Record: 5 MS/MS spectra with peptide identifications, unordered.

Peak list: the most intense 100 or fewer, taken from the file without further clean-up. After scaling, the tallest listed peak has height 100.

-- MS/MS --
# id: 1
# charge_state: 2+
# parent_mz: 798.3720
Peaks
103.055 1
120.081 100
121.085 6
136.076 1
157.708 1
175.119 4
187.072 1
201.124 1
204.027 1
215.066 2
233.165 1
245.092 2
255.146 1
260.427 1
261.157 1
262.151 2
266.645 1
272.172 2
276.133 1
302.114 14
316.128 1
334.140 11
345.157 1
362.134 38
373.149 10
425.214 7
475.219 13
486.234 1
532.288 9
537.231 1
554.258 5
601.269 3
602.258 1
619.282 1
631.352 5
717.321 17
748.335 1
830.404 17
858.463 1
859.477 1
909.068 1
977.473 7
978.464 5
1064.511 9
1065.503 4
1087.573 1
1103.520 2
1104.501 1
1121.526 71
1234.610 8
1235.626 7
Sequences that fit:
#1 VM(+15.99)DLSGC(+57.02)TELLDAR, probability 90%
Modified residues: oxidation on M2 and carbamidomethylation on C7 | Intensity explained: 40% | Bond coverage: 4 of 13 | Precursor neutral mass: 1594.729 Da
Labelled peaks: 1121.526 y10, 362.134 b3, 475.219 b4, 334.140 a3, 1234.610 y11, 977.473 y8, 175.119 y1, 601.269 b6-H2O, 1103.520 y10-H2O, 1104.501 y10-NH3, 201.124 internal-LS, 187.072 internal-DA

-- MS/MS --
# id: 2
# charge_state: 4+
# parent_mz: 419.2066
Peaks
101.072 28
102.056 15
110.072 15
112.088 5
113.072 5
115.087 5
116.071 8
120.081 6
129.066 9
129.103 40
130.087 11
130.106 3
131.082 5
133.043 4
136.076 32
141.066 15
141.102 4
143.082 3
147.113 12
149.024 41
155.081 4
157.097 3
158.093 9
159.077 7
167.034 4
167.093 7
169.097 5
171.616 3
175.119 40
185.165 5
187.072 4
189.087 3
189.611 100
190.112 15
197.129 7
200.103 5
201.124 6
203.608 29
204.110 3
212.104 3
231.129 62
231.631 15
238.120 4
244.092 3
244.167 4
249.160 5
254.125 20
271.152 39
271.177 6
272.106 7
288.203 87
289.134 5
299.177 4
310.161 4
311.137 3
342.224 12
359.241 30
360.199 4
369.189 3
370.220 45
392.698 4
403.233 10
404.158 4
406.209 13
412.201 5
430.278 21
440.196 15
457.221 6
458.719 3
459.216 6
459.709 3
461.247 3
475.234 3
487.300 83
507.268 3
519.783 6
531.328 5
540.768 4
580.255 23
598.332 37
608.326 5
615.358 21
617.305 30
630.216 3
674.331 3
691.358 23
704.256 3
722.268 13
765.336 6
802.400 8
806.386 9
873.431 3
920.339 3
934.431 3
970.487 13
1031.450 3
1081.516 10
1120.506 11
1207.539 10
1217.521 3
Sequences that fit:
#1 NRVPSGEQDC(+57.02)KDIR, probability 99%
Modified residues: carbamidomethylation on C10 | Intensity explained: 30% | Bond coverage: 10 of 13 | Precursor neutral mass: 1672.797 Da
Labelled peaks: 288.203 y2, 370.220 b3, 175.119 y1, 271.152 b2, 101.072 imm(Q), 691.358 y5, 254.125 b2-NH3, 102.056 imm(E), 342.224 a3, 1120.506 y9, 403.233 y3, 1207.539 y10, 806.386 y6, 158.093 y1-NH3, 459.216 y7-NH3++, 271.177 y2-NH3, 531.328 y4, 112.088 imm(R-NH3), 404.158 internal-DC(+57.02)K, 133.043 imm(C(cam)), 458.719 y7-H2O++, 674.331 y5-NH3

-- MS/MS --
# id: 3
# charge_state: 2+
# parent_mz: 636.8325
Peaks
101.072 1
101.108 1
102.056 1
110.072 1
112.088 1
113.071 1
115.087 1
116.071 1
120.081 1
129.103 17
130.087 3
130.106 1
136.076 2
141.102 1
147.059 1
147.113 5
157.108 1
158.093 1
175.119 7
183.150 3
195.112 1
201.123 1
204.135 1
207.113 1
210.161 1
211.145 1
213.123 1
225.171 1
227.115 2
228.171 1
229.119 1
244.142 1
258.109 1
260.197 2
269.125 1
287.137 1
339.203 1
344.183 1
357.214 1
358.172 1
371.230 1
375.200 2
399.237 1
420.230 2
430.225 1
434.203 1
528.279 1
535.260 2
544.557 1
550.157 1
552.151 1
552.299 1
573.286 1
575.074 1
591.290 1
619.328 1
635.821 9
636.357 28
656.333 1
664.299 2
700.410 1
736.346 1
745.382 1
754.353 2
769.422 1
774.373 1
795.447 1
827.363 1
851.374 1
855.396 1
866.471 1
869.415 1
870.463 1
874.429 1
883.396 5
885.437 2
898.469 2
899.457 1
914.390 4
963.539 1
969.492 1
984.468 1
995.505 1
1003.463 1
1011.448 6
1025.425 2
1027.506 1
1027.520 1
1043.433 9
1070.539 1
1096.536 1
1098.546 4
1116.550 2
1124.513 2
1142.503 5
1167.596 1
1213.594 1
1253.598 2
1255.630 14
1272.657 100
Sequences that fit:
#1 RLEEQLEAER, probability 90%
Modified residues: none | Intensity explained: 43% | Bond coverage: 8 of 9 | Precursor neutral mass: 1271.650 Da
Labelled peaks: 1272.657 precursor, 175.119 y1, 1098.546 b9, 898.469 b7, 375.200 y3, 1116.550 y9, 102.056 imm(E), 101.072 imm(Q), 874.429 y7, 1003.463 y8, 287.137 y2-NH3, 399.237 b3, 112.088 imm(R-NH3), 745.382 y6, 769.422 b6, 158.093 y1-NH3, 157.108 y1-H2O, 528.279 b4, 358.172 y3-NH3, 656.333 b5

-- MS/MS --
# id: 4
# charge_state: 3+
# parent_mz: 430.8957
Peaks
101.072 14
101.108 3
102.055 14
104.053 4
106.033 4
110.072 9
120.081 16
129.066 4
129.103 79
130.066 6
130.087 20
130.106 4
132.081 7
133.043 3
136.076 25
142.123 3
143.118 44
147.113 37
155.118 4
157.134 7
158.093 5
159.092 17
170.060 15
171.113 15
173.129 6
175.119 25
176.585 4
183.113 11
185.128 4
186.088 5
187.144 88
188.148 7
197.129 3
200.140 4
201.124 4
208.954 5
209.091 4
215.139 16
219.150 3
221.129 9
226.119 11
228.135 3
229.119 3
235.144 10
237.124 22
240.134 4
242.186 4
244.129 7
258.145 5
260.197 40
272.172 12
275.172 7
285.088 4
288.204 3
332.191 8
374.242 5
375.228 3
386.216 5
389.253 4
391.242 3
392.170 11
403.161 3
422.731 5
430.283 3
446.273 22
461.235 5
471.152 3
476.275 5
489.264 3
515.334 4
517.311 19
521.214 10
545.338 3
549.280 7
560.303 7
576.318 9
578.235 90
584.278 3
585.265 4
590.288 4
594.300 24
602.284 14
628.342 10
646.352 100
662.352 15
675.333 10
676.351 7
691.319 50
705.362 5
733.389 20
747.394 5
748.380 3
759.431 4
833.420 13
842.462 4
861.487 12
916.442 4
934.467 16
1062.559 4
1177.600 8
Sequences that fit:
#1 LDKTGAEGQMLK, probability 90%
Modified residues: none | Intensity explained: 23% | Bond coverage: 10 of 11 | Precursor neutral mass: 1289.665 Da
Labelled peaks: 129.103 y1-H2O, 260.197 y2, 147.113 y1, 130.087 y1-NH3, 934.467 y9, 101.072 imm(Q), 102.055 imm(E), 833.420 y8, 576.318 y5, 1177.600 y11, 258.145 b5++, 705.362 y6, 242.186 y2-H2O, 104.053 imm(M), 201.124 a2, 130.106 y1-H2O 13C, 1062.559 y10, 391.242 y3, 101.108 imm(K), 229.119 b2

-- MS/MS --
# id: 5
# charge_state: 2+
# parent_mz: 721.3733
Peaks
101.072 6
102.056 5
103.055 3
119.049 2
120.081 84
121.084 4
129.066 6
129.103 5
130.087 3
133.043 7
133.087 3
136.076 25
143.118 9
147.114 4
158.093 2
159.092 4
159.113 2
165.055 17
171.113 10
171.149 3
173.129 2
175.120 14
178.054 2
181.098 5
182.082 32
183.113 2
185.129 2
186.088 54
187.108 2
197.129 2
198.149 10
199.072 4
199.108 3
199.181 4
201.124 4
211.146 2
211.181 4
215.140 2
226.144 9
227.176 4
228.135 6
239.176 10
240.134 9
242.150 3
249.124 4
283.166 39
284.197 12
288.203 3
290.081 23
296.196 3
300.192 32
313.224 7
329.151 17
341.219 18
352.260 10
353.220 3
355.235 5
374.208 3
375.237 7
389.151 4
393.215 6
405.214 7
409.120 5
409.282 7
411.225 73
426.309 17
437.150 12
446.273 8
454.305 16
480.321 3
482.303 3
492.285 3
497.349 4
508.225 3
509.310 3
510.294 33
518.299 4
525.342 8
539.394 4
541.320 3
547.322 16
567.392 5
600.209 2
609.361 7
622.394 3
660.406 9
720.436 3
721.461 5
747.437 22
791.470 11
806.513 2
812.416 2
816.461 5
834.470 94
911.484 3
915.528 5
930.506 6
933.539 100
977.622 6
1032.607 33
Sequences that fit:
#1 GLLGLIASVC(+57.02)EFY, probability 99%
Modified residues: carbamidomethylation on C10 | Intensity explained: 26% | Bond coverage: 7 of 12 | Precursor neutral mass: 1440.732 Da
Labelled peaks: 120.081 imm(F), 182.082 y1, 136.076 imm(Y), 341.219 b4, 426.309 a5, 329.151 y2, 454.305 b5, 437.150 internal-C(+57.02)EF, 284.197 b3, 171.113 b2, 143.118 a2, 313.224 a4, 133.043 imm(C(cam)), 102.056 imm(E), 355.235 internal-GLIA, 567.392 b6, 539.394 a6, 121.084 imm(F) 13C, 389.151 internal-VC(+57.02)E, 600.209 y4-H2O, 806.513 b9-H2O

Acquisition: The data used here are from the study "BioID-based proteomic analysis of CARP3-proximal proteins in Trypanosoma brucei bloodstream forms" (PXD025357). organism=Trypanosoma brucei. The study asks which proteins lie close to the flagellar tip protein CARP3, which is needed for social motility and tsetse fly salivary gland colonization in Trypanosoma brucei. The digest was prepared with trypsin. Acquired on Q Exactive. Fragment m/z values are singly charged equivalents where a charge could be assigned, and as recorded otherwise.